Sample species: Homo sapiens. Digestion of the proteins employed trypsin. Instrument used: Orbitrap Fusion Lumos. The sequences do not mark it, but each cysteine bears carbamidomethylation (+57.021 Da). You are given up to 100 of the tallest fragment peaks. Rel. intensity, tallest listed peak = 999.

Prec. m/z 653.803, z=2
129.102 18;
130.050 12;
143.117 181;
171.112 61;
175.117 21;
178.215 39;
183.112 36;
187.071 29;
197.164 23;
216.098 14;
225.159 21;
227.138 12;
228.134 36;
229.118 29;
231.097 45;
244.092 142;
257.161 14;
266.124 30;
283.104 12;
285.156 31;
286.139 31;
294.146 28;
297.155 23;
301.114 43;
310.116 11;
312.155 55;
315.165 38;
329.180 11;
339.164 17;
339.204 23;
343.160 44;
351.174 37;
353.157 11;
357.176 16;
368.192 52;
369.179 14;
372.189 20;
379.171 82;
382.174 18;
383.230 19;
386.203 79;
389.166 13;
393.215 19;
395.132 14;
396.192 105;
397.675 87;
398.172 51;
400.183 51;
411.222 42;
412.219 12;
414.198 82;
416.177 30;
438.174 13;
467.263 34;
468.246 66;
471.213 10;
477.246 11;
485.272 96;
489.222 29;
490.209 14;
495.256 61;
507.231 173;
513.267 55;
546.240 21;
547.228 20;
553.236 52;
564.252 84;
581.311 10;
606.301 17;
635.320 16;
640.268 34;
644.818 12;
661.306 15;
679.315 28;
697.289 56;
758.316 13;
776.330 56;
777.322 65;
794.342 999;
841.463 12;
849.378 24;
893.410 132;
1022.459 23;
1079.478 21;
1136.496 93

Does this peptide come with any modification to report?
No, none to report.

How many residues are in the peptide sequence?
It contains 14 residues.

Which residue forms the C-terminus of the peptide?
Aspartate, symbol D.

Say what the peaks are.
{"a2": 143.117, "b2": 171.112, "int. GE": 187.071, "b3": 228.134, "int. EV": 229.118, "y2": 231.097, "int. GGE": 244.092, "a4": 257.161, "int. HQ": 266.124, "b4": 285.156, "int. GEV": 286.139, "int. GGEV": 343.160, "int. SHQ": 353.157, "int. LGGE": 357.176, "int. PGSH": 379.171, "a5": 386.203, "y8-NH3++": 389.166, "b5-H2O": 396.192, "y8++": 397.675, "b5": 414.198, "y4": 416.177, "a6": 485.272, "b6-H2O": 495.256, "int. PGSHQ": 507.231, "b6": 513.267, "y5": 553.236, "int. PGSHQG": 564.252, "y6": 640.268, "y7": 697.289, "y8-H2O": 776.330, "y8-NH3": 777.322, "y8": 794.342, "y9": 893.410, "y10": 1022.459, "y11": 1079.478, "y12": 1136.496}

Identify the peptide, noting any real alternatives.
GLGGEVPGSHQGPD
Posterior probability: 0.99

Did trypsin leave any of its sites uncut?
None present.

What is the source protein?
Transmembrane protein 205 (TMEM205, Q6UW68), residues 125 to 138.

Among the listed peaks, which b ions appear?
b2, b3, b4, b5 and b6.